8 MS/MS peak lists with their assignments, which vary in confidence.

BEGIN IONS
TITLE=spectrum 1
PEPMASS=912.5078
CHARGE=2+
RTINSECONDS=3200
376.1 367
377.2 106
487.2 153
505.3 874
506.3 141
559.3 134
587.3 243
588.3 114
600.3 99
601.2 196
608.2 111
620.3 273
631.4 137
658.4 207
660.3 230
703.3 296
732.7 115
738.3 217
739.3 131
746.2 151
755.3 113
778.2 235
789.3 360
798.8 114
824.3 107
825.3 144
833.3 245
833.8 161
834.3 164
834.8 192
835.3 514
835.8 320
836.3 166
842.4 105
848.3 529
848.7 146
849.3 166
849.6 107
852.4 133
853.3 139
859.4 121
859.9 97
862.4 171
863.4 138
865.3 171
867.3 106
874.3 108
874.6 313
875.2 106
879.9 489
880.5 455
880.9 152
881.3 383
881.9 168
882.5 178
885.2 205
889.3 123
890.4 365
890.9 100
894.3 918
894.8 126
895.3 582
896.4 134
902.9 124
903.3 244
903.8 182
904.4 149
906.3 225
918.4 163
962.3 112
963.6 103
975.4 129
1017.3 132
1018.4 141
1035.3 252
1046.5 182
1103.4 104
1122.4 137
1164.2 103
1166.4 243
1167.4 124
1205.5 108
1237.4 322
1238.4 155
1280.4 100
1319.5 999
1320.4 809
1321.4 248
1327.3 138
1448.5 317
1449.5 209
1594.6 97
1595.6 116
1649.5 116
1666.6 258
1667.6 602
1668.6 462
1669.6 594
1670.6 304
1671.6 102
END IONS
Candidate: (+229.16)-K(+229.16)AMEGAGTDEK(+229.16) (prob. 99%)
Calculated monoisotopic mass: 1823.0067 Da; Mass error: -3.1 ppm; Intensity explained: 37%; Bond coverage: 10 of 10
What each peak is: 1319.5 [b9], 505.3 [y2], 1320.4 [b9 isotope], 376.1 [y1], 890.4 [a4], 789.3 [b3], 1237.4 [y10], 1448.5 [b10], 703.3 [y4-H2O], 620.3 [y3], 1035.3 [y8], 903.3 [parent-H2O++], 1166.4 [y9], 587.3 [b1], 778.2 [y5], 906.3 [y7], 1449.5 [b10 isotope], 658.4 [b2], 1046.5 [b6], 849.3 [y6], 918.4 [b4], 1238.4 [y10 isotope], 506.3 [y2 isotope], 559.3 [a1], 1017.3 [y8-H2O], 975.4 [b5], 1167.4 [y9 isotope], 889.3 [y7-NH3], 588.3 [b1 isotope], 377.2 [y1 isotope], 1103.4 [b7]

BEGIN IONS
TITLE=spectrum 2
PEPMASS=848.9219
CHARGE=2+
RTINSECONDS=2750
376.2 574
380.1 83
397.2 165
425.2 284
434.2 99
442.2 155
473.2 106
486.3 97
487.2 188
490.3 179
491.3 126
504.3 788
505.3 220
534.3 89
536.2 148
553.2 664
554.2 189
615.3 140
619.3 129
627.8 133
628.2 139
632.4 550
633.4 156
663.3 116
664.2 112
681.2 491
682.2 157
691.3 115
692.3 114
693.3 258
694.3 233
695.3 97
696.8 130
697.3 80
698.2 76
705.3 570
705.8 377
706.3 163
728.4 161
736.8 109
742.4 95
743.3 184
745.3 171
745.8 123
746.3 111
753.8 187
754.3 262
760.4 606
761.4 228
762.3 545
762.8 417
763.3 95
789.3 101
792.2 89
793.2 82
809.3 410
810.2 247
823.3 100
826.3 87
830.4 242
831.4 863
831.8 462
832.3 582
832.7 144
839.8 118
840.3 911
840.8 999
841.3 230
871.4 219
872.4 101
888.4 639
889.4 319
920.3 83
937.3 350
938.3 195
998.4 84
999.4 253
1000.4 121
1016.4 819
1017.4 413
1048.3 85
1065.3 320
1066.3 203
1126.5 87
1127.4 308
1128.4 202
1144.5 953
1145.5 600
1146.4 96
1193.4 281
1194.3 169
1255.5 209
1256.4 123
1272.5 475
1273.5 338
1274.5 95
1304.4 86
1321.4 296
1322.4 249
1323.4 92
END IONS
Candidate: (+42.01)-MNHQQQQQQQK(+229.16) (prob. 99%)
Calculated monoisotopic mass: 1695.8314 Da; Mass error: -1.3 ppm; Intensity explained: 55%; Bond coverage: 10 of 10
What each peak is: 1144.5 [y7], 1016.4 [y6], 504.3 [y2], 553.2 [b4], 888.4 [y5], 760.4 [y4], 1145.5 [y7 isotope], 376.2 [y1], 705.3 [y9++], 632.4 [y3], 762.3 [y10++], 681.2 [b5], 1272.5 [y8], 1017.4 [y6 isotope], 809.3 [b6], 937.3 [b7], 1273.5 [y8 isotope], 1065.3 [b8], 889.4 [y5 isotope], 425.2 [b3], 1193.4 [b9], 810.2 [b6 isotope], 761.4 [y4 isotope], 505.3 [y2 isotope], 871.4 [y5-NH3], 1066.3 [b8 isotope], 938.3 [b7 isotope], 554.2 [b4 isotope], 487.2 [y2-NH3], 743.3 [y4-NH3], 1194.3 [b9 isotope], 397.2 [a3], 682.2 [b5 isotope], 633.4 [y3 isotope], 536.2 [b4-NH3], 615.3 [y3-NH3], 839.8 [parent-H2O++], 872.4 [y5-NH3 isotope], 742.4 [y4-H2O], 792.2 [b6-NH3], 920.3 [b7-NH3], 697.3 [y9-NH3++]

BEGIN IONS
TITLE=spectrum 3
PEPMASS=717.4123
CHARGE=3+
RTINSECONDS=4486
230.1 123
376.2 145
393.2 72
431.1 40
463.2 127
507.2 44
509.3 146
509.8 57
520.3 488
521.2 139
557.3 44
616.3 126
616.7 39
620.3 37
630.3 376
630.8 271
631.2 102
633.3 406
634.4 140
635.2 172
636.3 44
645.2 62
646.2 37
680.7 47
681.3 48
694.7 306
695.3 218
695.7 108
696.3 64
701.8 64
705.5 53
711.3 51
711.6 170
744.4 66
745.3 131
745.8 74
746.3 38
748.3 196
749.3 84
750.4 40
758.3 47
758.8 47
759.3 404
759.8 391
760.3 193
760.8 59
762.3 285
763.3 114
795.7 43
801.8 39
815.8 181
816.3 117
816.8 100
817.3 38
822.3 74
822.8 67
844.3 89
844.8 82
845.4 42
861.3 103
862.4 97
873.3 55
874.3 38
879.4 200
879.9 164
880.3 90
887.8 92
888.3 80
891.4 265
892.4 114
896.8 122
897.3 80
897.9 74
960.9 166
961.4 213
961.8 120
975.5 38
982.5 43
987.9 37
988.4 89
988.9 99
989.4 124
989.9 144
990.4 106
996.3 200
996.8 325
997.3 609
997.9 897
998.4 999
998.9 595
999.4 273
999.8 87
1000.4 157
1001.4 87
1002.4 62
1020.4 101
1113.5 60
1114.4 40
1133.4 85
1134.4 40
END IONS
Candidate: (+229.16)-YNQLLRIEEELGSK(+229.16) (prob. 50%); or (+229.16)-YNQILRIEEELGSK(+229.16) (prob. 50%)
The I/L forms fit the peaks equally well.
What each peak is under the best match: 520.3 [y3], 633.3 [y4], 759.3 [b10++], 630.3 [b8++], 694.7 [b9++], 762.3 [y5], 891.4 [y6], 748.3 [b4], 815.8 [b11++], 635.2 [b3], 711.6 [parent-H2O+++], 509.3 [b6++], 376.2 [y1], 634.4 [y4 isotope], 521.2 [y3 isotope], 745.3 [y5-NH3], 463.2 [y2], 616.3 [y4-NH3], 763.3 [y5 isotope], 892.4 [y6 isotope], 861.3 [b5], 1020.4 [y7], 887.8 [b13++], 844.3 [b12++ or b5-NH3], 749.3 [b4 isotope], 822.3 [y12++], 393.2 [b1], 744.4 [y5-H2O], 701.8 [y10++], 645.2 [y9++], 873.3 [y6-H2O], 758.3 [y11++], 507.2 [b2], 874.3 [y6-H2O isotope]

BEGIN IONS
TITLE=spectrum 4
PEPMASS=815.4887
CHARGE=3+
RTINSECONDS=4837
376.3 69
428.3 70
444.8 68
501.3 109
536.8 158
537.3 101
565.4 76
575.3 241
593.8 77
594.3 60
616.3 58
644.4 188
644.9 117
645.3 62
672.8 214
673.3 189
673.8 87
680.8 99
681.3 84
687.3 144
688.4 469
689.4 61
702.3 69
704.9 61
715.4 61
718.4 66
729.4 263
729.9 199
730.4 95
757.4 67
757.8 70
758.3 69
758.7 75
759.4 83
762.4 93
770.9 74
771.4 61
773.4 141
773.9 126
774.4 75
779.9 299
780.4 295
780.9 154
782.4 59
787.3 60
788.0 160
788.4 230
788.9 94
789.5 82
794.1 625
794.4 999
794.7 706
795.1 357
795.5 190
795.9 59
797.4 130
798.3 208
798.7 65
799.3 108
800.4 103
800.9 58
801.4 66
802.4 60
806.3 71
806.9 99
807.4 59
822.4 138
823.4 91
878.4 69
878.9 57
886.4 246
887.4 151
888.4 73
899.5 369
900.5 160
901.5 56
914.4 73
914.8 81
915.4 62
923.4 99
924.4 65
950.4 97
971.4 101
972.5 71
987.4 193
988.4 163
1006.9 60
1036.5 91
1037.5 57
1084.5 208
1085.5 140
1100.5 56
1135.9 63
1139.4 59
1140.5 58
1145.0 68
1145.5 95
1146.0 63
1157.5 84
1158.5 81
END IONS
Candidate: (+229.16)-K(+229.16)LGMIAGGTGITPM(+15.99)LQLIR (prob. 99%)
Calculated monoisotopic mass: 2443.4424 Da; Mass error: +0.7 ppm; Intensity explained: 15%; Bond coverage: 7 of 18
What each peak is: 779.9 [b12++], 729.4 [b11++ or a3], 886.4 [y7], 672.8 [b10++], 987.4 [y8], 644.4 [b9++], 536.8 [b6++], 887.4 [y7 isotope], 1157.5 [y10], 757.4 [b3], 1135.9 [b18++], 1100.5 [y9]

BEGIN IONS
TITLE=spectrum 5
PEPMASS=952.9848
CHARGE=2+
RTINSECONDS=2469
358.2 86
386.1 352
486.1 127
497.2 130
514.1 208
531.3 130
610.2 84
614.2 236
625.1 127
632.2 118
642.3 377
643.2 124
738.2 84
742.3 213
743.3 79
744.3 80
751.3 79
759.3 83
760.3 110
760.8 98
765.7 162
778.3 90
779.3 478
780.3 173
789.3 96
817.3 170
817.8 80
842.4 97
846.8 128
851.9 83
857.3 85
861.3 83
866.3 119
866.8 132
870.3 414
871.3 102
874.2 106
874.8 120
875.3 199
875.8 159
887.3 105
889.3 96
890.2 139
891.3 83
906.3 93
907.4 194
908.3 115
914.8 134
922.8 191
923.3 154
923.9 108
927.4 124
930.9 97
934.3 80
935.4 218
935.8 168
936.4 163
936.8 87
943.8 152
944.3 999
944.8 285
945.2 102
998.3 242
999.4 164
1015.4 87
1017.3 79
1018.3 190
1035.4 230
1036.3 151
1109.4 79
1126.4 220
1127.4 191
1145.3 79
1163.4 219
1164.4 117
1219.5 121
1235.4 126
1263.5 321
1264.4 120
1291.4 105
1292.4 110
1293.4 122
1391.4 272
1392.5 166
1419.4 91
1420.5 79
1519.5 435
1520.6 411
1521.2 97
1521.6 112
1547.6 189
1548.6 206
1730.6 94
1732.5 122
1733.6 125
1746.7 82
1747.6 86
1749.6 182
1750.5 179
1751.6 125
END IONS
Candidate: (+229.16)-QQQQQQQHQQPNR (prob. 99%)
Calculated monoisotopic mass: 1903.9564 Da; Mass error: -0.7 ppm; Intensity explained: 59%; Bond coverage: 11 of 12
What each peak is: 944.3 [parent-H2O++], 779.3 [y6], 1519.5 [b10], 870.3 [b5], 1520.6 [b10 isotope], 642.3 [y5], 386.1 [y3], 1263.5 [b8], 1391.4 [b9], 998.3 [b6], 614.2 [b3], 1035.4 [y8], 1126.4 [b7], 1163.4 [y9], 742.3 [b4], 514.1 [y4], 1548.6 [y12 isotope], 907.4 [y7], 1127.4 [b7 isotope], 1018.3 [y8-NH3], 1547.6 [y12], 780.3 [y6 isotope], 1392.5 [b9 isotope], 999.4 [b6 isotope], 1036.3 [y8 isotope], 890.2 [y7-NH3], 497.2 [y4-NH3], 486.1 [b2], 625.1 [y5-NH3], 643.2 [y5 isotope], 1264.4 [b8 isotope], 1164.4 [y9 isotope], 908.3 [y7 isotope], 1291.4 [y10], 871.3 [b5 isotope], 842.4 [a5], 1730.6 [b12], 1419.4 [y11], 358.2 [b1], 891.3 [y7-NH3 isotope], 743.3 [b4 isotope], 751.3 [b10-H2O++], 1145.3 [y9-H2O], 1109.4 [b7-NH3], 1017.3 [y8-H2O], 1420.5 [y11 isotope]

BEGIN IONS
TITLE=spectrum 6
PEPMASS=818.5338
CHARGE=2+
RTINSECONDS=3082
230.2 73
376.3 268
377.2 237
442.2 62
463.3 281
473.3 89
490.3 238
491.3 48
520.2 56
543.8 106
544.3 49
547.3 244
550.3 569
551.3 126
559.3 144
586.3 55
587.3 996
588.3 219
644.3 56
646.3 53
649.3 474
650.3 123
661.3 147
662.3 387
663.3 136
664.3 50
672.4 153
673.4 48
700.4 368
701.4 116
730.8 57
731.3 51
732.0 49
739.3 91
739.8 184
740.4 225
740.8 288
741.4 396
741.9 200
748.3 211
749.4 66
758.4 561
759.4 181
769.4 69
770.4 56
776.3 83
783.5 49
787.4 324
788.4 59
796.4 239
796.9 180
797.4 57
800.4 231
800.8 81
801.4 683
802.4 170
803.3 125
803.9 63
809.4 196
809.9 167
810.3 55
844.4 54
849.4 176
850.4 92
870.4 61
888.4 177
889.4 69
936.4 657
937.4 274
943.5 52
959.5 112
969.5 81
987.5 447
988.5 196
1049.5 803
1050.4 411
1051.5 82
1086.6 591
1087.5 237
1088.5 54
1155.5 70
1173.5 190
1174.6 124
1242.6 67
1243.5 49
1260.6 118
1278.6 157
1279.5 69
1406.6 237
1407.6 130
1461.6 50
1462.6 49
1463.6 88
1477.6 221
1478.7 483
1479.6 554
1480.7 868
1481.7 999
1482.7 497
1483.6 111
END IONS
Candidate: (+229.16)-K(+229.16)ISTVVSSK(+229.16) (prob. 99%)
Calculated monoisotopic mass: 1635.0539 Da; Mass error: -0.5 ppm; Intensity explained: 46%; Bond coverage: 8 of 8
What each peak is: 587.3 [b1], 1049.5 [y8], 936.4 [y7], 1086.6 [b6], 550.3 [y3], 649.3 [y4], 987.5 [b5], 1050.4 [y8 isotope], 700.4 [b2], 787.4 [b3], 463.3 [y2], 937.4 [y7 isotope], 376.3 [y1], 1087.5 [b6 isotope], 588.3 [b1 isotope], 748.3 [y5], 988.5 [b5 isotope], 809.4 [parent-H2O++], 1173.5 [b7], 888.4 [b4], 849.4 [y6], 672.4 [a2], 559.3 [a1], 551.3 [y3 isotope], 1174.6 [b7 isotope], 650.3 [y4 isotope], 1260.6 [b8], 701.4 [b2 isotope], 543.8 [b6++], 850.4 [y6 isotope], 969.5 [b5-H2O], 1155.5 [b7-H2O], 889.4 [b4 isotope], 769.4 [b3-H2O], 1242.6 [b8-H2O], 749.4 [y5 isotope], 870.4 [b4-H2O], 788.4 [b3 isotope], 731.3 [y5-NH3], 1243.5 [b8-H2O isotope]

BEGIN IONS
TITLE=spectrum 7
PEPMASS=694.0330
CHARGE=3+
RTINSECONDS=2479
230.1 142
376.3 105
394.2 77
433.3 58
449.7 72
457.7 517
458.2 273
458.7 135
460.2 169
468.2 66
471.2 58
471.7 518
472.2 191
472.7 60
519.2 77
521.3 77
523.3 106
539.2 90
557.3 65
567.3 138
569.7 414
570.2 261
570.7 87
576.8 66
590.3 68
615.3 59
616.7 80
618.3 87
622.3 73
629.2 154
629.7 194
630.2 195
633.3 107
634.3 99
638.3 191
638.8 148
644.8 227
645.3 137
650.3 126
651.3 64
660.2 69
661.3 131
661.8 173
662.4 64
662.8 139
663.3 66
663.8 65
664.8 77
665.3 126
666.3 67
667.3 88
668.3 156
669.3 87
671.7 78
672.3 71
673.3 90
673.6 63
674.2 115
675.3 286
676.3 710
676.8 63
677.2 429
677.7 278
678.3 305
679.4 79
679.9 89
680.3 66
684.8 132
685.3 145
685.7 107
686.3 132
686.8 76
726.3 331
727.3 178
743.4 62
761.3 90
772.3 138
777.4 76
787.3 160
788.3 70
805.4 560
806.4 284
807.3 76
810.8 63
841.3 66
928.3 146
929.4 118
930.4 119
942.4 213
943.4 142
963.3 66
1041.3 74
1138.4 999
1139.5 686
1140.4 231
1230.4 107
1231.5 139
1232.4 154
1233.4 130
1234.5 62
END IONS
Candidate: (+229.16)-THVTHHPISDHEATLR (prob. 50%); or (+229.16)-THVTHHPLSDHEATLR (prob. 50%)
The I/L forms fit the peaks equally well.
What each peak is under the best match: 1138.4 [y10], 1139.5 [y10 isotope], 805.4 [b5], 471.7 [b6++ or y12+++], 569.7 [y10++], 726.3 [y6], 806.4 [b5 isotope], 677.7 [b10++], 942.4 [b6], 638.3 [y11++], 727.3 [y6 isotope], 460.2 [y4], 668.3 [b4], 928.3 [y8], 943.4 [b6 isotope], 567.3 [b3], 650.3 [b4-H2O], 539.2 [a3], 669.3 [b4 isotope], 521.3 [y9++], 777.4 [a5], 1041.3 [y9], 841.3 [y7], 576.8 [b8++], 468.2 [b2], 651.3 [b4-H2O isotope], 810.8 [b12++]

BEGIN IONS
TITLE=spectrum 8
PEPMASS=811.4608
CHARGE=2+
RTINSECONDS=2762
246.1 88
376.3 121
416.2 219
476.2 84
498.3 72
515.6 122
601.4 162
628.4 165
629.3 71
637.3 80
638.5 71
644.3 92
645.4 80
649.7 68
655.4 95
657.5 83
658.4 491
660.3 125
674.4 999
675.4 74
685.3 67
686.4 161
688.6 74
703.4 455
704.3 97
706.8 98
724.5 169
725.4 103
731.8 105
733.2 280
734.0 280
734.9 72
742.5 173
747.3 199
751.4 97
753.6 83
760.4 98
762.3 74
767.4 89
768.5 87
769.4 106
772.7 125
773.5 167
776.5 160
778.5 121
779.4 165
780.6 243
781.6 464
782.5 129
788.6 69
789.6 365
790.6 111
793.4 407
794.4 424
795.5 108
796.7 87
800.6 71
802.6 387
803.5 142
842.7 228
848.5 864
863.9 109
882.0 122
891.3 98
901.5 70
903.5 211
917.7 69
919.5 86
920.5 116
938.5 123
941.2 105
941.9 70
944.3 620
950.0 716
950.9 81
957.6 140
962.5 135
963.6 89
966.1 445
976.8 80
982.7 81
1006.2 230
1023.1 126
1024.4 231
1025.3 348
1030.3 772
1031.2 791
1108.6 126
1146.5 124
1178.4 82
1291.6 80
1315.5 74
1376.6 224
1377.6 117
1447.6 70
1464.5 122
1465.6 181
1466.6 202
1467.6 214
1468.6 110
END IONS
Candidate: (+229.16)-TLSEK(+229.16)ETEAR (prob. 90%)
Calculated monoisotopic mass: 1620.9088 Da; Mass error: -1.1 ppm; Intensity explained: 10%; Bond coverage: 6 of 9
What each peak is: 802.6 [parent-H2O++], 1376.6 [b8], 416.2 [a2], 962.5 [y6], 660.3 [b4], 1146.5 [b6], 1377.6 [b8 isotope], 963.6 [y6 isotope], 246.1 [y2], 476.2 [y4], 1178.4 [y8], 1291.6 [y9], 1447.6 [b9]

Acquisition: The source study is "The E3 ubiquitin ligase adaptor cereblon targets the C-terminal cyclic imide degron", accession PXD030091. Organisms in this study: Homo sapiens and Bos taurus. Sample conditions: strain: MM.1S; material: cells. Digestion protease: trypsin. Setup: Orbitrap Fusion Lumos, CID. The fragment scans are low resolution (about ±0.5 m/z).